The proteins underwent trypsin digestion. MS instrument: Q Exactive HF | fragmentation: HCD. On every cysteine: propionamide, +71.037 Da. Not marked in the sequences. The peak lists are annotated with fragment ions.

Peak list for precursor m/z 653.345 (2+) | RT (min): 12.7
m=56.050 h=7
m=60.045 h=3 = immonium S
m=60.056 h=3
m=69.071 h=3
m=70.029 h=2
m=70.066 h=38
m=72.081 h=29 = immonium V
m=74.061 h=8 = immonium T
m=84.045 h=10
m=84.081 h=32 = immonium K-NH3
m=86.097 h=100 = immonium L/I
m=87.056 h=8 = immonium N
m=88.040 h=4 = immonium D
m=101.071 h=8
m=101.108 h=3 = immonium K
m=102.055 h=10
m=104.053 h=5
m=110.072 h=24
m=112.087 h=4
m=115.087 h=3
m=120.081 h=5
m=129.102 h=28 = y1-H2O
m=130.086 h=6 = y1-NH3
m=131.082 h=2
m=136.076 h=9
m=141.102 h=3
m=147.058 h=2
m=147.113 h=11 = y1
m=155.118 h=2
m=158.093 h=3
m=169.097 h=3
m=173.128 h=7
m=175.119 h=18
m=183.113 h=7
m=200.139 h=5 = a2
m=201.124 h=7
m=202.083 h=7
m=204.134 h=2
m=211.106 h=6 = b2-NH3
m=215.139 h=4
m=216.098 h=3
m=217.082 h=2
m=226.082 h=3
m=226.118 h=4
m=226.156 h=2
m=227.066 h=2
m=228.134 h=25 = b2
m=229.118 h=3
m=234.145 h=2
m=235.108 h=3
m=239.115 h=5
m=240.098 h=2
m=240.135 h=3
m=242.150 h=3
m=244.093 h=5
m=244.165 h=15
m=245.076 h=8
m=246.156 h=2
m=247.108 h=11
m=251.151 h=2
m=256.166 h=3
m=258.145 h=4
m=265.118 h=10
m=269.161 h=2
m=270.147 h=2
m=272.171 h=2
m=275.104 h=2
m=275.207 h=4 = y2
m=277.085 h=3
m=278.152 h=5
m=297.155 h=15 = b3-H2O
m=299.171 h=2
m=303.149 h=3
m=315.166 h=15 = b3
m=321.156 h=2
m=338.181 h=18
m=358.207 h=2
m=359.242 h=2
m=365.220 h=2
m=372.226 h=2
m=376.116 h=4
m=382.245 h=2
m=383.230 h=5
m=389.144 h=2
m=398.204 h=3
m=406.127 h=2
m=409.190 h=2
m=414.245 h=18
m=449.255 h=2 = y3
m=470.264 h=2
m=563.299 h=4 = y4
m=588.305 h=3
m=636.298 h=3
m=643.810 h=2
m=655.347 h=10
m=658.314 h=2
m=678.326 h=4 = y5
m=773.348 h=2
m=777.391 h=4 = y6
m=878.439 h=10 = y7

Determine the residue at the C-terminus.
K = lysine.

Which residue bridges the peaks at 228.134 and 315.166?
That is a gap of 87.032, so it matches serine (S) (residue mass 87.032).

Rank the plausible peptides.
INSITVDNCKK
Chance of being right: 0.99

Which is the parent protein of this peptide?
Adenylyl cyclase-associated protein 1 (CAP1, Q01518), residues 367 to 377.

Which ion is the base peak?
Peak at m/z 86.097, assigned immonium L/I: the immonium ion of leucine or isoleucine.